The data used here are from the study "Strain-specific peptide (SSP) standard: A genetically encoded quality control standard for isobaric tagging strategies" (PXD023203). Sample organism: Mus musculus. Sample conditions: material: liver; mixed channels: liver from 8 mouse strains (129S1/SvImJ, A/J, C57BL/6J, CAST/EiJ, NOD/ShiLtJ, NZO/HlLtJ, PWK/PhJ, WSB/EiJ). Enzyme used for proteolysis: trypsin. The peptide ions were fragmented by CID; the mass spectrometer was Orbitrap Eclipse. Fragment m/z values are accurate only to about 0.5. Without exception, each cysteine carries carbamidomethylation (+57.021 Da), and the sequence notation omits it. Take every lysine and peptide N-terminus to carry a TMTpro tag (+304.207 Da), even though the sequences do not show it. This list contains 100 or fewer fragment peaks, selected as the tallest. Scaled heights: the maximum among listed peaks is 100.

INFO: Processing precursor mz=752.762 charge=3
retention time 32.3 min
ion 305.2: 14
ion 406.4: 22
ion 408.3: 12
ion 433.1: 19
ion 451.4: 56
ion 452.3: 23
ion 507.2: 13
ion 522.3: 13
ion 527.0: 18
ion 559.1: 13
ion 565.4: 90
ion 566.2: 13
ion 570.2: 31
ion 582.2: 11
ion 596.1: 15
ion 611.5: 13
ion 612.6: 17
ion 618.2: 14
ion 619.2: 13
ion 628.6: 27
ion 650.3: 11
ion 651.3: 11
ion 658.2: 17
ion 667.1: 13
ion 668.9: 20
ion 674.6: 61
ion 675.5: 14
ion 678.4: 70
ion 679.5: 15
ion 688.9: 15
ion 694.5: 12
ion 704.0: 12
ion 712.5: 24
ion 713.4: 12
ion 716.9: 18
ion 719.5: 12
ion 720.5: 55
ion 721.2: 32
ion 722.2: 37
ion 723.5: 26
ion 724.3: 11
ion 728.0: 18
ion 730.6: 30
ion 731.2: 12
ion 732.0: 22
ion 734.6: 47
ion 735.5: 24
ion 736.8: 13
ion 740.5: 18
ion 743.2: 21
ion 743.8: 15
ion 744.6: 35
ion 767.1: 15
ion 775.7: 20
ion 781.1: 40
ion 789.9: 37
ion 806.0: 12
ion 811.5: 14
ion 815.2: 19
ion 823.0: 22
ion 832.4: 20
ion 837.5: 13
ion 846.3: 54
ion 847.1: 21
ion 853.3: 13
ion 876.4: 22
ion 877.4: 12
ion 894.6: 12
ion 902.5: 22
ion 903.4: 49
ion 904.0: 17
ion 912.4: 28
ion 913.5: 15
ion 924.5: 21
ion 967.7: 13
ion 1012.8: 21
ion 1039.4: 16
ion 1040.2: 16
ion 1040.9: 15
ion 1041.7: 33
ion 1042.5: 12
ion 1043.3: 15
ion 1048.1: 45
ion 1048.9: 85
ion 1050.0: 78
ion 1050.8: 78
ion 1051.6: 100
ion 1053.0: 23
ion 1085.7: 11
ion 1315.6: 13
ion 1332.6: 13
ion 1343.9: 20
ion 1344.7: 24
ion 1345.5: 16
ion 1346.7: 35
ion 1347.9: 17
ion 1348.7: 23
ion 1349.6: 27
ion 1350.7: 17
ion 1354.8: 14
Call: QHLQIQSSQSHLNK
Confidence: confident
PTMs: only the fixed ones | Formula: C85[13C]14H164N26[15N]4O29 | Intensity explained: 27% | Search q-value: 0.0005 | Source protein: Glycine N-acyltransferase (Glyat, Q91XE0) | Taxon: Mus musculus | Neutral mass: 2255.264 Da | Stretches of unproven order: H2-Q4, Q6-Q9, S10-H11
Matched peaks: b_4(2+) = 406.4 | b_1 or y_1-H2O = 433.1 | y_1 = 451.4 | y_1 iso1 = 452.3 | b_6(2+) or b_11(3+) = 527.0 | y_2 = 565.4 | b_2 or b_7(2+) = 570.2 | y_9(2+) = 667.1 | y_3 = 678.4 | y_3 iso1 = 679.5 | y_10(2+) = 723.5 | b_11-H2O(2+) = 781.1 | b_11(2+) = 789.9 | b_4 = 811.5 | b_12(2+) = 846.3 | y_5 = 902.5 | b_13(2+) = 903.4 | y_13(2+) = 912.4 | b_5 = 924.5 | y_9 = 1332.6 | b_9 = 1354.8